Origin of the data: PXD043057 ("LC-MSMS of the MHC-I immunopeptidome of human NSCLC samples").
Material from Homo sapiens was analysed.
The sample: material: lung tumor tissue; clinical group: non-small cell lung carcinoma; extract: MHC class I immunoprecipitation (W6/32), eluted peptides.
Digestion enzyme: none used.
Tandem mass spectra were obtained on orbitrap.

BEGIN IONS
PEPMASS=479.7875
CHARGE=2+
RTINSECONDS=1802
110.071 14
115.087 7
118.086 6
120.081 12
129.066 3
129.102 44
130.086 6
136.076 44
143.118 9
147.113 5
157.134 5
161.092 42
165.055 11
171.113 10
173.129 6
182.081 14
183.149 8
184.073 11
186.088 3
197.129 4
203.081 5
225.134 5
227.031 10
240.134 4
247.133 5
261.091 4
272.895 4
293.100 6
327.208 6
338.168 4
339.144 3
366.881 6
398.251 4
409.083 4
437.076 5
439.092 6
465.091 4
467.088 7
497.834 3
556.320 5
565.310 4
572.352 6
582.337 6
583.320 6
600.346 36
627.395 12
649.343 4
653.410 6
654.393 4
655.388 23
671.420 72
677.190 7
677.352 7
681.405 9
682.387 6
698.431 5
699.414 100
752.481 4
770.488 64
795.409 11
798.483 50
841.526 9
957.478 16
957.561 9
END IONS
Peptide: QLRTTVVAA
Est. probability: 0.98
Monoisotopic mass: 957.5607 Da; Error: -0.3 ppm; Bonds covered: 4 of 8; Protein match: Protein MTSS 1 (MTSS1, O43312); Location: 43-51; Precursor neutral mass: 957.560 Da; Order taken from the database: Q1-R3
Peak assignments: 161.09 is y2; 398.25 is b3; 572.35 is a5; 582.34 is b5-H2O; 583.32 is b5-NH3; 600.35 is b5; 671.42 is a6; 681.41 is b6-H2O; 682.39 is b6-NH3; 699.41 is b6; 770.49 is a7; 798.48 is b7